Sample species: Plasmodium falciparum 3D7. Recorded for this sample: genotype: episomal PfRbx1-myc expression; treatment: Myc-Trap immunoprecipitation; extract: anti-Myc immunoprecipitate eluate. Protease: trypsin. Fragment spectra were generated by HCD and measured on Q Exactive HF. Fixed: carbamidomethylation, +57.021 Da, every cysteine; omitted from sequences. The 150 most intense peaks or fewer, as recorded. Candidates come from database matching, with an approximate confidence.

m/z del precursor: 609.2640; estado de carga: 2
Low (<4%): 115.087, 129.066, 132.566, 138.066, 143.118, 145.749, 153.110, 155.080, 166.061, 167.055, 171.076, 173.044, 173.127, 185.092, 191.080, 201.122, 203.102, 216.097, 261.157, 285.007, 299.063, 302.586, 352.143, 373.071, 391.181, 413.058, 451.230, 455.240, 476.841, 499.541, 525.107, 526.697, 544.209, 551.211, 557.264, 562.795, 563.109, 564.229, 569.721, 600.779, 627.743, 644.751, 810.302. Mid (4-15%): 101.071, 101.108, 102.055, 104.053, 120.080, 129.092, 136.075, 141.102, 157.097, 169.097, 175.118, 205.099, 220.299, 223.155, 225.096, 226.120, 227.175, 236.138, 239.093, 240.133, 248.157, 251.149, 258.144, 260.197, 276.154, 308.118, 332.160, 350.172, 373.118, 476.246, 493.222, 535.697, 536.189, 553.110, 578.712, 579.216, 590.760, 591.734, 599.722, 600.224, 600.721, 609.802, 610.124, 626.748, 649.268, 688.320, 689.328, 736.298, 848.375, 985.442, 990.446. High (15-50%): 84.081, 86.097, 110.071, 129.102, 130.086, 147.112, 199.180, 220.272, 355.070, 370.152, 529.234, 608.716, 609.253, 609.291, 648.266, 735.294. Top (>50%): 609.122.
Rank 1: TMHISPCDEK
Confidence: 90%
Formula: C49H80N14O18S2
Monoisotopic mass: 1216.5216 Da
Mass error: -6.7 ppm
Matched intensity: 35%
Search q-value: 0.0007
Protein match: Eukaryotic peptide chain release factor subunit 1 (PF3D7_0212300, O96203)
Ion assignments: [(84.081, "imm(K-NH3)"), (86.097, "imm(L/I)"), (101.108, "imm(K)"), (102.055, "imm(E)"), (104.053, "imm(M)"), (110.071, "imm(H)"), (129.102, "y1-H2O"), (130.086, "y1-NH3"), (147.112, "y1"), (205.099, "a2"), (258.144, "y2-H2O"), (276.154, "y2"), (352.143, "b3-H2O"), (370.152, "b3"), (373.118, "int(PCD)"), (391.181, "y3"), (493.222, "y8^2"), (551.211, "y4"), (648.266, "y5"), (649.268, "y5 M+1"), (735.294, "y6"), (736.298, "y6 M+1"), (848.375, "y7"), (985.442, "y8")]